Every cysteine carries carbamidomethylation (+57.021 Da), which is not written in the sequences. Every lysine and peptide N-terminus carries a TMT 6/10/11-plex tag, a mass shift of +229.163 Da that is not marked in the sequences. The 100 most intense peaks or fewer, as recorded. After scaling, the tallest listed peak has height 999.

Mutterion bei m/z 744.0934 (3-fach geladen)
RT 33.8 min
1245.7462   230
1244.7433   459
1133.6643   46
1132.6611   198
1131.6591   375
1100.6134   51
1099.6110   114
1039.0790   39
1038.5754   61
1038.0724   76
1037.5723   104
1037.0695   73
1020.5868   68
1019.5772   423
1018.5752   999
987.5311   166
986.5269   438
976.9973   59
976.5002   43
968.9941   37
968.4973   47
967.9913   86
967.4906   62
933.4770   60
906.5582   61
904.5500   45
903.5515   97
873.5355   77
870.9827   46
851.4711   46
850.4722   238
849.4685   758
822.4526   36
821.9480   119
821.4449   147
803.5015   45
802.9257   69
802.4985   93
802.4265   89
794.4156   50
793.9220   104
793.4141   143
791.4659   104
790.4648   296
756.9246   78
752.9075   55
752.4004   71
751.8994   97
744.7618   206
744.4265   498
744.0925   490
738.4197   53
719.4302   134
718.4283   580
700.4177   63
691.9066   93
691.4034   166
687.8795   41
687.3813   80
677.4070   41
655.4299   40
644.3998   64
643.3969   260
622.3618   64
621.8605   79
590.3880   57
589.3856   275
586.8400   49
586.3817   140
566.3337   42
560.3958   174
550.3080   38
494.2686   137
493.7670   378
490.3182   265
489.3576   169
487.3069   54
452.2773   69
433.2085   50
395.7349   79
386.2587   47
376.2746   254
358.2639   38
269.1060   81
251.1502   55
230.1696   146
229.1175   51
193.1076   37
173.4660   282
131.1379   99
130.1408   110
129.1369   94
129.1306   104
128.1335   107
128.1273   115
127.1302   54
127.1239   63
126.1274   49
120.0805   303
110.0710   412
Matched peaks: imm(H) 110.0710 | imm(F) 120.0805 | tag reporter 126.1274 | tag reporter 127.1239 | tag reporter 127.1302 | tag reporter 128.1273 | tag reporter 128.1335 | tag reporter 129.1306 | tag reporter 129.1369 | tag reporter 130.1408 | tag reporter 131.1379 | int LD 229.1175 | whole tag 230.1696 | int LH 251.1502 | int HM 269.1060 | a2 358.2639 | y1 376.2746 | b2 386.2587 | int GFLD 433.2085 | b3 487.3069 | y2 490.3182 | y6(2+) 493.7670 | y6(2+) M+1 494.2686 | y7(2+) 550.3080 | y3 589.3856 | y3 M+1 590.3880 | b5 643.3969 | b5 M+1 644.3998 | b11(2+) 691.4034 | b11(2+) M+1 691.9066 | y4-H2O 700.4177 | y4 718.4283 | y4 M+1 719.4302 | parent-NH3(3+) 738.4197 | parent(3+) 744.0925 | parent(3+) M+1 744.4265 | parent(3+) M+2 744.7618 | b12(2+) 756.9246 | b6 790.4648 | b6 M+1 791.4659 | b13(2+) 821.4449 | b13(2+) M+1 821.9480 | b13(2+) M+2 822.4526 | y5 849.4685 | y5 M+1 850.4722 | y5 M+2 851.4711 | b14(2+) 870.9827 | b7 903.5515 | b7 M+1 904.5500 | y6 986.5269 | y6 M+1 987.5311 | b8 1018.5752 | b8 M+1 1019.5772 | b8 M+2 1020.5868 | y7 1099.6110 | y7 M+1 1100.6134 | b9 1131.6591 | b9 M+1 1132.6611 | b9 M+2 1133.6643 | b10 1244.7433 | b10 M+1 1245.7462
Top candidate: GVTVGFLDILHMEVNK - secure, 99%
Modified residues: only the fixed ones
Formula: C96[13C]8H170N22[15N]2O27S
Calculated monoisotopic mass: 2229.2597 Da
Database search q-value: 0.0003
Source protein: Uracil catabolism protein (CTHT_0027580, G0S764)
Position in protein: 482-497
Precursor neutral mass: 2229.258 Da

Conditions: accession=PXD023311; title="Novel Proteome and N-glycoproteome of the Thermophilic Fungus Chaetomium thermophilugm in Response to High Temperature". The sample originates from Thermochaetoides thermophila. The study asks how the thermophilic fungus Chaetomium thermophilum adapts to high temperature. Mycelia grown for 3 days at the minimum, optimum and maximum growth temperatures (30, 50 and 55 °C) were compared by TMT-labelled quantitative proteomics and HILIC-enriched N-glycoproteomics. Recorded for this sample: strain: CGMCC 3.17990; material: mycelium; medium: CCM medium; time: 3 days growth; temperature: 30, 50 and 55 °C mixed in one TMT set; fraction: 17. Digestion protease: trypsin. The peptide ions were fragmented by HCD; the mass spectrometer was Q Exactive Plus.